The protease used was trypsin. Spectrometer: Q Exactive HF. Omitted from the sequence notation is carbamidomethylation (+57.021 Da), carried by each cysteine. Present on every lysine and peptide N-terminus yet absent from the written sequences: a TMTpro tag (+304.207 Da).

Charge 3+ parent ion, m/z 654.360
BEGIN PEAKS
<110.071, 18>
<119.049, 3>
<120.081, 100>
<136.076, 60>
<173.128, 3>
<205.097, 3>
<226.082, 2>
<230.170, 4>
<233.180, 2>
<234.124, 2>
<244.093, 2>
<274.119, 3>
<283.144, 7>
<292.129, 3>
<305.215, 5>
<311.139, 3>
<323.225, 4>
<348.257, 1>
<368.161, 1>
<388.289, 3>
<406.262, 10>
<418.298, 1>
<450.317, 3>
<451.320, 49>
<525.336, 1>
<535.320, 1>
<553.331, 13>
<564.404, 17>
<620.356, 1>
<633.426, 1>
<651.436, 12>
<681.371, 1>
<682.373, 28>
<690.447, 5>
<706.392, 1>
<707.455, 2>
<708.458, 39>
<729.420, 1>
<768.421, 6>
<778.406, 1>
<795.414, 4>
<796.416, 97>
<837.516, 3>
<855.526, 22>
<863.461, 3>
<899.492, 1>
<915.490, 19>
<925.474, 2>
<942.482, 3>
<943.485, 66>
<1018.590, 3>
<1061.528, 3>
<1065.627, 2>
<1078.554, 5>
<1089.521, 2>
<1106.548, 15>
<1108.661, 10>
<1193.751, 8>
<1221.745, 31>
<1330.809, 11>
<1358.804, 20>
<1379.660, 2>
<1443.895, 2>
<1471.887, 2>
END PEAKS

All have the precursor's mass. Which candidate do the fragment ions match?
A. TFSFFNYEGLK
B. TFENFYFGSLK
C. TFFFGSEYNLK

B: TFENFYFGSLK. For the b and y ions, the match counts are 5 for A, 13 for B and 5 for C.

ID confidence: 99%
Labelled peaks: 120.081 -> F immonium | 796.416 -> b4 | 943.485 -> b5 | 136.076 -> Y immonium | 451.320 -> y1 | 708.458 -> y4 | 682.373 -> b3 | 855.526 -> y5 | 915.490 -> a5 | 564.404 -> y2 | 1106.548 -> b6 | 553.331 -> b2 | 651.436 -> y3 | 406.262 -> b1 | 283.144 -> int FY-28 | 768.421 -> a4 | 690.447 -> y4-18 | 305.215 -> intact tag | 1078.554 -> a6 | 205.097 -> int FG | 837.516 -> y5-18 | 1018.590 -> y6 | 292.129 -> int FGS | 274.119 -> int FGS-18 | 311.139 -> int FY | 226.082 -> int EN-18 | 244.093 -> int EN | 1379.660 -> b9-18 | 1089.521 -> b6-17 | 925.474 -> b5-18 | 633.426 -> y3-18 | 525.336 -> a2 | 535.320 -> b2-18 | 778.406 -> y10^2 | 368.161 -> int YFG